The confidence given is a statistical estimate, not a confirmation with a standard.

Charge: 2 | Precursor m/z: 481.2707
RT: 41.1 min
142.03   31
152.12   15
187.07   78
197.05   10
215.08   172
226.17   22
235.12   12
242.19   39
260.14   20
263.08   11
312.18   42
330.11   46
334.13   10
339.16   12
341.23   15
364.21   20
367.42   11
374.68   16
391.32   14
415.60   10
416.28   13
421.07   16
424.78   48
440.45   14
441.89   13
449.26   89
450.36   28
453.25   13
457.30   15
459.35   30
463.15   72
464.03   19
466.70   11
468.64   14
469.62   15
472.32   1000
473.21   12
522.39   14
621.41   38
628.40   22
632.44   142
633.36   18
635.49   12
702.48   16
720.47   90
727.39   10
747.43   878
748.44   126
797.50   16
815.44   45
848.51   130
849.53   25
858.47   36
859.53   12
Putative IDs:
  LTDFPQLK [near certain]
Modifications: none; Formula: C45H72N10O13; Calculated monoisotopic mass: 960.5280 Da; Error: -1.2 ppm; Share of listed intensity explained: 80%; Bond coverage: 5 of 7; Observed mass: 960.527 Da
Interpreted peaks:
142.03   31 none
152.12   15 none
187.07   78 a2
197.05   10 none
215.08   172 b2
226.17   22 none
235.12   12 none
242.19   39 y2-H2O
260.14   20 y2
263.08   11 none
312.18   42 b3-H2O
330.11   46 b3
334.13   10 none
339.16   12 none
341.23   15 none
364.21   20 none
367.42   11 none
374.68   16 none
391.32   14 none
415.60   10 none
416.28   13 none
421.07   16 none
424.78   48 y7^2
440.45   14 none
441.89   13 none
449.26   89 a4
450.36   28 none
453.25   13 none
457.30   15 none
459.35   30 b4-H2O
463.15   72 none
464.03   19 none
466.70   11 none
468.64   14 none
469.62   15 none
472.32   1000 parent-H2O^2
473.21   12 none
522.39   14 none
621.41   38 none
628.40   22 none
632.44   142 y5
633.36   18 y5 M+1
635.49   12 none
702.48   16 none
720.47   90 none
727.39   10 none
747.43   878 y6
748.44   126 y6 M+1
797.50   16 none
815.44   45 b7
848.51   130 y7
849.53   25 y7 M+1
858.47   36 none
859.53   12 none

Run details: Recorded for this sample: run type: fraction series; organism: Methanosaeta and Candidatus Velamenicoccus archaeovorus (enrichment culture); material: cells; medium: methanogenic medium with limonene as carbon source; extract: 10 000 S pellet (10kS cells); fraction: gel slice 01. The sample was digested using trypsin. Fragmentation by CID; spectra measured on LTQ Orbitrap Velos. The fragment scans are low resolution (about ±0.5 m/z).